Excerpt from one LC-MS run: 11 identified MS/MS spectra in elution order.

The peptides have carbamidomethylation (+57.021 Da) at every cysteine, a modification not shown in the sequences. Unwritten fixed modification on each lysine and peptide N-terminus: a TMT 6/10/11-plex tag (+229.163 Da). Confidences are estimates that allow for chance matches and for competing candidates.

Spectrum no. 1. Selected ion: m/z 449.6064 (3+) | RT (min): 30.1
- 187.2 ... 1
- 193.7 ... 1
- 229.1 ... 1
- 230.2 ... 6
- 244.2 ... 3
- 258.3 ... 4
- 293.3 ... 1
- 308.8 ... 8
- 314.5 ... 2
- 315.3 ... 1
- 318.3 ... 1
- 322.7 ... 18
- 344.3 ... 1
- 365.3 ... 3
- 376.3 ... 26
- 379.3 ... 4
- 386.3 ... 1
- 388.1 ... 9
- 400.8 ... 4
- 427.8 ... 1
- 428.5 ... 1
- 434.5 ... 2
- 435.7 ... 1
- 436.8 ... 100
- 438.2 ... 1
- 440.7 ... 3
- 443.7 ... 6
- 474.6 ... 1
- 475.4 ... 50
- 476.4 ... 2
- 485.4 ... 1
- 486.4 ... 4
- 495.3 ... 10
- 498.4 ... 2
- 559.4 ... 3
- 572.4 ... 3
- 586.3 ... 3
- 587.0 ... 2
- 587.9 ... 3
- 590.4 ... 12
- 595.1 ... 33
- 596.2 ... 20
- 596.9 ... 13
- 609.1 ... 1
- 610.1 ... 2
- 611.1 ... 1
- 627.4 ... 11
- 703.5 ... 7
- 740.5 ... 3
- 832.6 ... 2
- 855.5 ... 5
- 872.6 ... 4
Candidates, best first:
#1 REELDVK [99%]
Share of listed intensity explained: 64%; Backbone bonds with an ion: 5 of 6; Protein's organism: Homo sapiens; Neutral mass: 1345.797 Da
Fragment matches: 258.3 b2^2, 322.7 b3^2, 376.3 y1, 379.3 b4^2, 436.8 b5^2, 443.7 precursor-18^3, 475.4 y2, 476.4 y2 isotope, 486.4 b6^2, 498.4 b2-17, 572.4 y3-18, 590.4 y3, 627.4 b3-17, 703.5 y4, 740.5 b4-17, 832.6 y5, 855.5 b5-17, 872.6 b5

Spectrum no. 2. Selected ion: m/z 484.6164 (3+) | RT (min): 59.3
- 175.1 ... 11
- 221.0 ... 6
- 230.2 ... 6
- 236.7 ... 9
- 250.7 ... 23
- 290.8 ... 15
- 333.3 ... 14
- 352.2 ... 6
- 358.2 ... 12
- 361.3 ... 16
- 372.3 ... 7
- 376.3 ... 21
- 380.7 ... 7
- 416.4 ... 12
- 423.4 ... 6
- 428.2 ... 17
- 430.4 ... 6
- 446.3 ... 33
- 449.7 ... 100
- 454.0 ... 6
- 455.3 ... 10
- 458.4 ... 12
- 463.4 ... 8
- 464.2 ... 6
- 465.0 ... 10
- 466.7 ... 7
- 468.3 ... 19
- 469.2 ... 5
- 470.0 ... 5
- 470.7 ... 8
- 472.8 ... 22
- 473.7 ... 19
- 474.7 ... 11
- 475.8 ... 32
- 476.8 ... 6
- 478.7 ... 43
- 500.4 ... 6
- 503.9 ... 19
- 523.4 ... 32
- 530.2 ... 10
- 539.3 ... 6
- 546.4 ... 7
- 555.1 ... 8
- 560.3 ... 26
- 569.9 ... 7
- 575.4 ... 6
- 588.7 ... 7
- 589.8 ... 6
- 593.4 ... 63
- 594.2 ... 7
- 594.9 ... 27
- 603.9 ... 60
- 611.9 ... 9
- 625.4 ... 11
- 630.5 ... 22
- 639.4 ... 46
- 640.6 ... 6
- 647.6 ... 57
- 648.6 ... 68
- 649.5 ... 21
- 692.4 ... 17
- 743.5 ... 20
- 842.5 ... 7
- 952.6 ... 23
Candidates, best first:
#1 NRPYVFLSAR [99%]
Share of listed intensity explained: 44%; Backbone bonds with an ion: 8 of 9; Protein's organism: Homo sapiens; Neutral mass: 1450.827 Da
Fragment matches: 175.1 y1, 250.7 b2^2, 333.3 y3, 428.2 y7^2 or y4-18, 430.4 b5^2, 446.3 y4, 478.7 precursor-18^3, 500.4 b2, 503.9 b6^2, 555.1 y9^2, 560.3 b7^2, 575.4 y5-18, 593.4 y5, 594.2 y5 isotope, 594.9 b8-18^2, 603.9 b8^2, 630.5 b9-18^2, 639.4 b9^2, 692.4 y6, 743.5 b4-17, 842.5 b5-17, 952.6 y8

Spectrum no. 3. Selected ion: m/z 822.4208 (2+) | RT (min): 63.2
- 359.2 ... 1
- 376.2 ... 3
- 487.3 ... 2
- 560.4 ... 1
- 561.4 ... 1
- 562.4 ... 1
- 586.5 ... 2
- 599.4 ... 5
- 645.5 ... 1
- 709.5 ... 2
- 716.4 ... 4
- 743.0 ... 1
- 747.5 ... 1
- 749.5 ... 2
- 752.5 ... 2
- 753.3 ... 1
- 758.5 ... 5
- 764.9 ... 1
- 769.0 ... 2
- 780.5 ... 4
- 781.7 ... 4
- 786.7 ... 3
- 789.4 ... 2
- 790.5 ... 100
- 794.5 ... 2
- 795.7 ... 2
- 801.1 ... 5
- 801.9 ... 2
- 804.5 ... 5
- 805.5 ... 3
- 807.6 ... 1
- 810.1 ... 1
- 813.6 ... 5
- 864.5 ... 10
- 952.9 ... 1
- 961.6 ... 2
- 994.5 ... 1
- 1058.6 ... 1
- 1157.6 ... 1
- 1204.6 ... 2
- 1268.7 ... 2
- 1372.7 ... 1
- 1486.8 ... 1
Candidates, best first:
#1 EQVYDAM[+15.9949]GEK [90%]
Share of listed intensity explained: 13%; Backbone bonds with an ion: 5 of 9; Protein's organism: Homo sapiens; Neutral mass: 1642.827 Da
Fragment matches: 376.2 y1, 562.4 y3, 709.5 y4, 749.5 b4, 780.5 y5, 813.6 precursor-18^2, 864.5 b5

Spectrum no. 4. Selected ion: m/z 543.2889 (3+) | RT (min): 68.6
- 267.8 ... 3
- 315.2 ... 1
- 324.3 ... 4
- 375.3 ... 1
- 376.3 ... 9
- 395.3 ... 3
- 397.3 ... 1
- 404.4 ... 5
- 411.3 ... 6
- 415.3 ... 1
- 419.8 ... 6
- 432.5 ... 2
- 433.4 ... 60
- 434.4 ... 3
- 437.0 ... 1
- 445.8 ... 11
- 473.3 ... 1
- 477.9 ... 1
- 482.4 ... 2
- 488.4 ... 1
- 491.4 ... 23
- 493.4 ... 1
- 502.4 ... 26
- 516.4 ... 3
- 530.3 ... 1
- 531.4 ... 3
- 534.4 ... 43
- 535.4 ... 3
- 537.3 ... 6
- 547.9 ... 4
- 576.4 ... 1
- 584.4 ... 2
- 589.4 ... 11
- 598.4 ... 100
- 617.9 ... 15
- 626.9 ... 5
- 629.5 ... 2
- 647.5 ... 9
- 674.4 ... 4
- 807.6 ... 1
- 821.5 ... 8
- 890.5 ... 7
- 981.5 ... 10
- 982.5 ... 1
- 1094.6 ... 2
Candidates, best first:
#1 DQGSGFCITGK [99%]
Share of listed intensity explained: 89%; Backbone bonds with an ion: 8 of 10; Protein's organism: Homo sapiens; Neutral mass: 1626.845 Da
Fragment matches: 267.8 y3^2, 324.3 y4^2, 376.3 y1, 395.3 y5-18^2, 404.4 y5^2, 411.3 b6^2, 433.4 y2, 434.4 y2 isotope, 473.3 b2, 482.4 b7-18^2, 491.4 b7^2, 502.4 a3, 516.4 y3-18, 530.3 b3, 534.4 y3, 535.4 y3 isotope, 537.3 precursor-18^3, 547.9 b8^2, 589.4 a4 or b9-18^2, 598.4 b9^2, 617.9 b10-18^2, 626.9 b10^2, 647.5 y4, 674.4 b5, 807.6 y5, 821.5 b6, 981.5 b7, 982.5 b7 isotope, 1094.6 b8

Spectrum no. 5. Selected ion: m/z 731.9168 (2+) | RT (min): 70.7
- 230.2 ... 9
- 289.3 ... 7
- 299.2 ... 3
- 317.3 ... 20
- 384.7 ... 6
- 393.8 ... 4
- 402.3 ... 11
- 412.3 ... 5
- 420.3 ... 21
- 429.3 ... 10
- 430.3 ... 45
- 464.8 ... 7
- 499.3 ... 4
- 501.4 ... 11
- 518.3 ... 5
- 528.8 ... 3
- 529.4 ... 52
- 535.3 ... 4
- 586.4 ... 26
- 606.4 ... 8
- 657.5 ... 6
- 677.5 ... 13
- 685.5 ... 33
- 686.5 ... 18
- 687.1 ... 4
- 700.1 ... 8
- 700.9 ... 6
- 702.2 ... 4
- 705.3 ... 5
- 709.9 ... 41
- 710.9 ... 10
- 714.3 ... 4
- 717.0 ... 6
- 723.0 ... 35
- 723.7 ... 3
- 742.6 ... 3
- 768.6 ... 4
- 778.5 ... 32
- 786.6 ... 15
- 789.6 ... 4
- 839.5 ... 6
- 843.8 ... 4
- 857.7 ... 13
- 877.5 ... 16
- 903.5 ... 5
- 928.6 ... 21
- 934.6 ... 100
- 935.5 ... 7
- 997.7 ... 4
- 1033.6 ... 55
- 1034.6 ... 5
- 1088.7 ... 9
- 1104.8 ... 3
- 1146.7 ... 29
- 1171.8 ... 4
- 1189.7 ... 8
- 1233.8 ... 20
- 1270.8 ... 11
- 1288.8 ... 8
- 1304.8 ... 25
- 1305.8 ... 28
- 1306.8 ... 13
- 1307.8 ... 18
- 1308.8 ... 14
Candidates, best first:
#1 SLVGVTAACTVR [99%]
Share of listed intensity explained: 68%; Backbone bonds with an ion: 11 of 11; Protein's organism: Homo sapiens; Neutral mass: 1461.819 Da
Fragment matches: 289.3 a1, 317.3 b1, 402.3 a2, 412.3 b2-18, 430.3 b2, 501.4 a3, 518.3 y4-17, 529.4 b3, 535.3 y4, 586.4 b4, 606.4 y5, 657.5 a5, 677.5 y6, 685.5 b5, 686.5 b5 isotope, 723.0 precursor-18^2, 768.6 b6-18, 778.5 y7, 786.6 b6, 839.5 b7-18, 857.7 b7, 877.5 y8, 928.6 b8, 934.6 y9, 935.5 y9 isotope, 1033.6 y10, 1034.6 y10 isotope, 1088.7 b9, 1146.7 y11, 1171.8 b10-18, 1189.7 b10, 1270.8 b11-18, 1288.8 b11

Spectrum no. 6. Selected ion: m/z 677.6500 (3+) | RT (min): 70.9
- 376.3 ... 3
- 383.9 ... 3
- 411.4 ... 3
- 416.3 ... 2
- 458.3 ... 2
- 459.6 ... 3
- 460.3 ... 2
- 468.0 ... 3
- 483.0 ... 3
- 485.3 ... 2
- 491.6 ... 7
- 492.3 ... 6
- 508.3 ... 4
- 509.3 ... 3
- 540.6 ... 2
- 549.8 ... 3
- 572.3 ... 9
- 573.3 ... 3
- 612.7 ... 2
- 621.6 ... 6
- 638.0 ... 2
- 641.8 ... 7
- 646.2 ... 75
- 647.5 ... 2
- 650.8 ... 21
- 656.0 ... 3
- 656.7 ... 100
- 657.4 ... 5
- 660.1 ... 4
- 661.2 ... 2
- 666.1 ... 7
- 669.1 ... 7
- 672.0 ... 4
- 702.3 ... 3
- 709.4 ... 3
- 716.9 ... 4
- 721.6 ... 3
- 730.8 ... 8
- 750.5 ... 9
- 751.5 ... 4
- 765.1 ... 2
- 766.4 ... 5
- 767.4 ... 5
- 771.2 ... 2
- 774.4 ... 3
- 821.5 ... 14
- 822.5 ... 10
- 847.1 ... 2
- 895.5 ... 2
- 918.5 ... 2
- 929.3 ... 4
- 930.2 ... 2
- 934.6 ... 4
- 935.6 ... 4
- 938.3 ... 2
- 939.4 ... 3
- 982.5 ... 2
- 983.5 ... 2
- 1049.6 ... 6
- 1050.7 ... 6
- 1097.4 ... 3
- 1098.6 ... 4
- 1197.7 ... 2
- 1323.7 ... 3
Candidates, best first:
#1 DLYEAIDSEGHSYM[+15.9949]R [99%]
Share of listed intensity explained: 19%; Backbone bonds with an ion: 11 of 14; Protein's organism: Homo sapiens; Neutral mass: 2029.928 Da
Fragment matches: 458.3 b2, 485.3 y3, 572.3 y4, 573.3 y4 isotope, 621.6 b3, 709.4 y5, 730.8 b11^2, 750.5 b4, 751.5 b4 isotope, 766.4 y6, 821.5 b5, 895.5 y7, 934.6 b6, 982.5 y8, 1049.6 b7, 1097.4 y9

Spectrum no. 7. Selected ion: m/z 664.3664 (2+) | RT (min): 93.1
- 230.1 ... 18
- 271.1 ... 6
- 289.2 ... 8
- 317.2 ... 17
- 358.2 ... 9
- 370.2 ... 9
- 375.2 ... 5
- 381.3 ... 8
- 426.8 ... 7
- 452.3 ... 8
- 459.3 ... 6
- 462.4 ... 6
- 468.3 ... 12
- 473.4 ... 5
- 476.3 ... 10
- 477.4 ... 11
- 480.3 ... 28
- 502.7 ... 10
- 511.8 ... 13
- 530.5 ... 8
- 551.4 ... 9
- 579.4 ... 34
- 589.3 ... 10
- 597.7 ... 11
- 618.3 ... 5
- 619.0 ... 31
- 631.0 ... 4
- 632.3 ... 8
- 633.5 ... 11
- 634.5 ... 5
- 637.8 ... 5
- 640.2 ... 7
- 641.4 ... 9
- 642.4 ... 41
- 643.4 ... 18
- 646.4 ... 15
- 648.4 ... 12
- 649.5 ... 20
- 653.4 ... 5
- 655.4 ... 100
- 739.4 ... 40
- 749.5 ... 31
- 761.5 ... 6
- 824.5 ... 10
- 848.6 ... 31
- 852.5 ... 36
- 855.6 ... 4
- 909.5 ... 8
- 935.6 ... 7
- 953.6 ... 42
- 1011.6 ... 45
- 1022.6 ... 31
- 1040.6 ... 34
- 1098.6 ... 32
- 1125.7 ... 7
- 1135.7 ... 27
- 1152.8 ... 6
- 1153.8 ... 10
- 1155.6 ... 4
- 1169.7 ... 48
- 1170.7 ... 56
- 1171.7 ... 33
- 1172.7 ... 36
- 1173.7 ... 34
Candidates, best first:
#1 SYVCLTSLR [99%]
Share of listed intensity explained: 51%; Backbone bonds with an ion: 8 of 8; Protein's organism: Homo sapiens; Neutral mass: 1326.718 Da
Fragment matches: 271.1 y2-17, 289.2 a1, 317.2 b1, 358.2 y3-17, 452.3 a2, 459.3 y4-17, 462.4 b2-18, 476.3 y4, 480.3 b2, 551.4 a3, 579.4 b3, 589.3 y5, 655.4 precursor-18^2, 739.4 b4, 749.5 y6, 824.5 a5, 848.6 y7, 852.5 b5, 935.6 b6-18, 953.6 b6, 1011.6 y8, 1022.6 b7-18, 1040.6 b7, 1125.7 a8, 1135.7 b8-18, 1153.8 b8

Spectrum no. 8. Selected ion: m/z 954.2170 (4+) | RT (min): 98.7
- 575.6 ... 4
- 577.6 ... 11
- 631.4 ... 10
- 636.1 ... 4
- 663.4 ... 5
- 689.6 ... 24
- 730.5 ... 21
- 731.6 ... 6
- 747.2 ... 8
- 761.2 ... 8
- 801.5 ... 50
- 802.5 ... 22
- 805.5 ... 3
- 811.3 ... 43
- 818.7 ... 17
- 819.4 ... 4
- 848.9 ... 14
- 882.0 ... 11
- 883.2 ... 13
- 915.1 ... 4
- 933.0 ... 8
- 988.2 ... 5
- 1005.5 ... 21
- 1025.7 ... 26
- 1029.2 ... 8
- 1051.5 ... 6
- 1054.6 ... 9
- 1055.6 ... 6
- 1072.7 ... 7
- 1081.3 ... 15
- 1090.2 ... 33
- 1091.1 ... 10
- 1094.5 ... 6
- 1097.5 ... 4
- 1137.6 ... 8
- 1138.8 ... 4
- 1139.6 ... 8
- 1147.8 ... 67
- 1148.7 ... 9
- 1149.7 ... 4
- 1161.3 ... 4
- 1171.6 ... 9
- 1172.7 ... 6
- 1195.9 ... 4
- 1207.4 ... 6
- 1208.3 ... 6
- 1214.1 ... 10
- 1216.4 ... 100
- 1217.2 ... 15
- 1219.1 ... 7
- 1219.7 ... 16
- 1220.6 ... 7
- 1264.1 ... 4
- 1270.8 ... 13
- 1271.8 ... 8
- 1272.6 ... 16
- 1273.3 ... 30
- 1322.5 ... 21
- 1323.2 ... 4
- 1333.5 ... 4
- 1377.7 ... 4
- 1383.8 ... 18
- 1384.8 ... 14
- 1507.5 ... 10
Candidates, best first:
#1 SQWVAPSSVVLHDEGQNEEDVEKEEETER [99%]
Share of listed intensity explained: 74%; Backbone bonds with an ion: 15 of 28; Protein's organism: Homo sapiens; Neutral mass: 3812.839 Da
Fragment matches: 631.4 b3, 663.4 y5, 689.6 y9^2, 730.5 b4, 731.6 b4 isotope, 747.2 y10^2, 801.5 b5, 802.5 b5 isotope, 811.3 y18^3, 818.7 b13^2, 848.9 y19^3, 882.0 y20^3, 883.2 b14^2, 933.0 y13^2, 1005.5 y24^3, 1025.7 y15^2, 1054.6 b8-18, 1072.7 b8, 1090.2 y16^2, 1147.8 y17^2, 1171.6 b9, 1172.7 b9 isotope, 1214.1 b28^3, 1216.4 y18^2, 1219.1 b20^2, 1270.8 b10, 1271.8 b10 isotope, 1272.6 y19^2, 1322.5 y20^2, 1377.7 y9, 1383.8 b11, 1384.8 b11 isotope, 1507.5 y24^2

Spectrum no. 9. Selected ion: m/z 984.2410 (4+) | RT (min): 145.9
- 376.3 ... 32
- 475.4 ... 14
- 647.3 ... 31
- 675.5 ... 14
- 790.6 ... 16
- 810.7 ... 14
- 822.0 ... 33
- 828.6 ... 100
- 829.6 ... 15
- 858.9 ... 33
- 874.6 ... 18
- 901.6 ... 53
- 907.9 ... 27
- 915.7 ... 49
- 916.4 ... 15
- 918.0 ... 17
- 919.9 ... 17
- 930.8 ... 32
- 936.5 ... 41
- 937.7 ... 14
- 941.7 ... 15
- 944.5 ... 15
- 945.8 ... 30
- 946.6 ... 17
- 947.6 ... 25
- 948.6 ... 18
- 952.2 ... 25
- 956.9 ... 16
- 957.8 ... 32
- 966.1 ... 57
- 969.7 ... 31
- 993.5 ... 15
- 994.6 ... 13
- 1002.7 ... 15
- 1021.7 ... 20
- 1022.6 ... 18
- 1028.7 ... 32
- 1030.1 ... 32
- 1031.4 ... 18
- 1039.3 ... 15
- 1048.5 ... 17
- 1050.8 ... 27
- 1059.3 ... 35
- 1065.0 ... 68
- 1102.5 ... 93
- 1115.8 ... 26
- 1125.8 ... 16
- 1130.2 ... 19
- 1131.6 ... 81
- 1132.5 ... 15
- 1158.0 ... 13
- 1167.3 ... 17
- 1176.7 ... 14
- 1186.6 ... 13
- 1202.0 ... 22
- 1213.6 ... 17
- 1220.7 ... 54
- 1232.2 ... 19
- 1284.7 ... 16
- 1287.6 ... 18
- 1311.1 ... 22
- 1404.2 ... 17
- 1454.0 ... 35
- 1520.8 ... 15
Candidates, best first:
#1 GGSSEPGTELQTTEQQAGASASM[+15.9949]AVDAVAEPANAVK [90%]
Share of listed intensity explained: 28%; Backbone bonds with an ion: 11 of 35; Protein's organism: Homo sapiens; Neutral mass: 3932.935 Da
Fragment matches: 376.3 y1, 475.4 y2, 647.3 b5, 828.6 y6, 829.6 y6 isotope, 874.6 a8, 957.8 y7, 1002.7 y19^2, 1028.7 y8, 1030.1 b19^2, 1102.5 y21^2, 1311.1 b25^2, 1404.2 b27^2, 1454.0 b28^2

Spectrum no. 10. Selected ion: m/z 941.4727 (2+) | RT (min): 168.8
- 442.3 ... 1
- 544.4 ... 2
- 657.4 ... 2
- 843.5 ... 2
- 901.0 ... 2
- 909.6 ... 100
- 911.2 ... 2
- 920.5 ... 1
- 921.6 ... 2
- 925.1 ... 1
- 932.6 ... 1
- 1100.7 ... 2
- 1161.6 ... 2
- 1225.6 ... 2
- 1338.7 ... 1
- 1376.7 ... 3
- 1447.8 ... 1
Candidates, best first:
#1 WQIGEQEFEALM[+15.9949]R [90%]
Share of listed intensity explained: 10%; Backbone bonds with an ion: 6 of 12; Protein's organism: Homo sapiens; Neutral mass: 1880.931 Da
Fragment matches: 544.4 b2, 657.4 b3, 843.5 b5, 1100.7 b7, 1376.7 b9, 1447.8 b10

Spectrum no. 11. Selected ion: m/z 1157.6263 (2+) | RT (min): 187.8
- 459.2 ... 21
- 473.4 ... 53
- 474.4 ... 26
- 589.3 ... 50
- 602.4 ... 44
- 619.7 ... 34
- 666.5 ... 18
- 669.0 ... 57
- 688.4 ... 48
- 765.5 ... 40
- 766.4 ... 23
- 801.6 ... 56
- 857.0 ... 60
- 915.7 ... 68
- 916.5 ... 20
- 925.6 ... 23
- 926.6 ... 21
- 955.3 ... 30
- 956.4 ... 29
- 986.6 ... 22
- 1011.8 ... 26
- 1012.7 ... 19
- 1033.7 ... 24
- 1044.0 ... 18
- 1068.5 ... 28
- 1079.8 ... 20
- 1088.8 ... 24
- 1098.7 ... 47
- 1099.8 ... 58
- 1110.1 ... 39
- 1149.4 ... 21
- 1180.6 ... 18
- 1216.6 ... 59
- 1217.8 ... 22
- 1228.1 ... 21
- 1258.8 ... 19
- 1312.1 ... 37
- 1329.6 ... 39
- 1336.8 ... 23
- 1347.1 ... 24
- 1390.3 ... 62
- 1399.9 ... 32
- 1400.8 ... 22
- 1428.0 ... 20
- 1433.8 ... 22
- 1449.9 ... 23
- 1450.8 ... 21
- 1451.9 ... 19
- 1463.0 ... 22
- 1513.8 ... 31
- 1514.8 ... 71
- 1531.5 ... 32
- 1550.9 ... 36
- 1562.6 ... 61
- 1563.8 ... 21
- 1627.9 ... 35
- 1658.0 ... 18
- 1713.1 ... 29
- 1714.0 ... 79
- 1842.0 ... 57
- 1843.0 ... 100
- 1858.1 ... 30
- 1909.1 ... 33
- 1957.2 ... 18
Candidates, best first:
#1 EVMVLNATESFVYEPK [99%]
Share of listed intensity explained: 35%; Backbone bonds with an ion: 11 of 15; Protein's organism: Homo sapiens; Neutral mass: 2313.238 Da
Fragment matches: 473.4 y2, 589.3 b3, 602.4 y3, 688.4 b4, 765.5 y4, 766.4 y4 isotope, 801.6 b5, 915.7 b6, 986.6 b7, 1011.8 y6, 1012.7 y6 isotope, 1098.7 y7, 1216.6 b9, 1217.8 b9 isotope, 1399.9 y10, 1400.8 y10 isotope, 1433.8 b11-17, 1450.8 b11, 1451.9 b11 isotope, 1513.8 y11, 1842.0 b14

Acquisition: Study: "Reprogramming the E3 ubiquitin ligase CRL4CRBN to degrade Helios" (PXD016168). Sampled organism(s): Homo sapiens. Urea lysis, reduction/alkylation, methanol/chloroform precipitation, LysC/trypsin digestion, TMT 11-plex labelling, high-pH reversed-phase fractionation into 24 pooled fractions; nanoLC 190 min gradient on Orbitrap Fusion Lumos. Conditions of this sample: run type: fraction series; strain: Jurkat; material: cells; health: T-cell acute lymphoblastic leukemia cell line; time: 4 hours; tmt channels: vehicle (DMSO) x3, ALV1 1 µM, ALV2 1 µM; fraction: 12. Protein cleavage by trypsin. Spectra were acquired by CID fragmentation; the instrument was Orbitrap Fusion Lumos. Fragment tolerance: 0.5 m/z.